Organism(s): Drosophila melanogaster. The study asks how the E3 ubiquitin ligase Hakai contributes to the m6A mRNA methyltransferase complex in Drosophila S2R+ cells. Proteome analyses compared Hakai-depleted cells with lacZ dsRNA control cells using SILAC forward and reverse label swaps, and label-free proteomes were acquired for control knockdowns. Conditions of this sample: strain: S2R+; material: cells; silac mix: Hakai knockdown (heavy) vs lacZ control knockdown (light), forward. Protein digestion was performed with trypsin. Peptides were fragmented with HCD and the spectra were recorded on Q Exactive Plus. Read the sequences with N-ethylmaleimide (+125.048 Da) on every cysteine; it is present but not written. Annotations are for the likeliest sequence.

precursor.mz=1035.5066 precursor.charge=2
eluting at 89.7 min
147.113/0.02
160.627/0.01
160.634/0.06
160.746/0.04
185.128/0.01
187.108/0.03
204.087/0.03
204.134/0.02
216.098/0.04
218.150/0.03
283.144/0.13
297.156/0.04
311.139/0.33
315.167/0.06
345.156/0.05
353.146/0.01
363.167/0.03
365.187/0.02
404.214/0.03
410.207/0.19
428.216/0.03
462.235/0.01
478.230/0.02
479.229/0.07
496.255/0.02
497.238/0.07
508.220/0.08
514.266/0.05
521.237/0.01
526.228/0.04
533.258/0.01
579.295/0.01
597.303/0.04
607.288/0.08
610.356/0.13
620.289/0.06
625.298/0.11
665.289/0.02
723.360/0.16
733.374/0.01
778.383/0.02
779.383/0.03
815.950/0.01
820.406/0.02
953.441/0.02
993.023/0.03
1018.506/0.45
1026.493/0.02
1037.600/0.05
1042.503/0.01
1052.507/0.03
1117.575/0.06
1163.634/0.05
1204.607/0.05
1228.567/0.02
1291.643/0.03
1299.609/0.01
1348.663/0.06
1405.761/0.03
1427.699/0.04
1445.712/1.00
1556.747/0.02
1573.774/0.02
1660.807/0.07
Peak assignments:
y1 +K 147.113
y2 +A 218.150
y4 +GE 404.214
y5 +E 533.258
y6 +S 620.289
y7 +L 733.374
y8 +S 820.406
y10 +PT 1018.506
y11 +V 1117.575
y12 +S 1204.607
y13 +S 1291.643
y14 +G 1348.663
y15 +P 1445.712
y15(2+) 723.360
y16 +Q 1573.774
y17 +S 1660.807
b2 +FY 311.139
b3 +V 410.207
b4 +S 497.238
b5 +Q 625.298
b9 953.441
b10 +V 1052.507
y15-H2O 1427.699
y16-NH3 1556.747
y16-H2O(2+) 778.383
b4-H2O 479.229
b5-H2O 607.288
a2 283.144
a5 597.303
precursor-H2O(2+) 1026.493
int(VS) 187.108
int(SQ) 216.098
int(VSQ-H2O) 297.156
int(VSQ) 315.167
int(PGSSV) 428.216
int(YVSQ) 478.230
Ranking:
1. FYVSQPGSSVPTSLSEGEAK	firm
Modifications: none | Elemental formula: C91H140N22O33 | Calculated monoisotopic mass: 2068.9953 Da | Matched intensity: 79% | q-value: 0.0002 | Protein match: Double-strand break repair protein (mre11, Q9XYZ4) | Organism: Drosophila melanogaster | Observed mass: 2068.999 Da | Order not shown by the fragments: F1-Y2, P11-T12, G17-E18